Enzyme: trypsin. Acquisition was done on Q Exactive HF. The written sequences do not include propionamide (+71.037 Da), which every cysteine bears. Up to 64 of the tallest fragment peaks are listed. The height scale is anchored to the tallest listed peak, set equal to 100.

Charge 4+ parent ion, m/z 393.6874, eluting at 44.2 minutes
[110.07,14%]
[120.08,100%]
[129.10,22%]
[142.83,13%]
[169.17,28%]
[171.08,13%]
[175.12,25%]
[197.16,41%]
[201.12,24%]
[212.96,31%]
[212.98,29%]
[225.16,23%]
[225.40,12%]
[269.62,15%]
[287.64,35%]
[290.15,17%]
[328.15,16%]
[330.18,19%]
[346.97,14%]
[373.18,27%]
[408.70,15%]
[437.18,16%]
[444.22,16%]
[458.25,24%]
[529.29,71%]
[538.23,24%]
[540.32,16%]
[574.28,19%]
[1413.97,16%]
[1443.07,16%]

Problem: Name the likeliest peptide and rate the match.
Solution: {"HAHLDIEAFTM(ox)DR": "99%"}

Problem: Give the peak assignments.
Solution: 120.08 = immonium F; 287.64 = b5^2; 373.18 = y3-CH4SO; 175.12 = y1; 538.23 = y4; 574.28 = b5; 290.15 = y2; 444.22 = b8^2; 328.15 = b3-H2O; 437.18 = y3; 269.62 = y4^2; 408.70 = b7^2; 110.07 = immonium H

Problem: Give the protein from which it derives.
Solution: Argininosuccinate synthase (ASS1, P14568), residues 292 to 304.

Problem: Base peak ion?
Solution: m/z 120.08 is due to immonium F, that is, the immonium ion of phenylalanine.